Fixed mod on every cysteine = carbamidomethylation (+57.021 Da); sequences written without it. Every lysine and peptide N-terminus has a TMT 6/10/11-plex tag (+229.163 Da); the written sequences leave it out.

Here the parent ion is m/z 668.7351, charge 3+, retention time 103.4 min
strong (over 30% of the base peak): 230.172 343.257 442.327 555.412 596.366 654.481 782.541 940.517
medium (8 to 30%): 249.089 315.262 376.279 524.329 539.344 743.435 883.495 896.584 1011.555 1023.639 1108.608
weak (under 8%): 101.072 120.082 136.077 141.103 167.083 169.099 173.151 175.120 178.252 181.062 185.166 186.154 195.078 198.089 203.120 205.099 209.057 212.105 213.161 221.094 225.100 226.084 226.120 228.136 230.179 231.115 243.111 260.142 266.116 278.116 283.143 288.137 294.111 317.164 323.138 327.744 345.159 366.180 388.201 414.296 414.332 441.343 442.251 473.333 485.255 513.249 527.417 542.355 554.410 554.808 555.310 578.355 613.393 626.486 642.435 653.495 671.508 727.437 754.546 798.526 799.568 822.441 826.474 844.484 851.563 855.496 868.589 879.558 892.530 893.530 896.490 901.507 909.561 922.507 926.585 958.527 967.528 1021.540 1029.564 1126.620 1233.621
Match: not identified
Neutral mass: 2003.183 Da

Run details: Organism: Desulfitobacterium hafniense DCB-2. Sample conditions: strain: DCB-2; material: cells; extract: OFF-Gel peptide fraction; fraction: 12. Cleaved with trypsin. These are HCD spectra acquired on Orbitrap Fusion Lumos.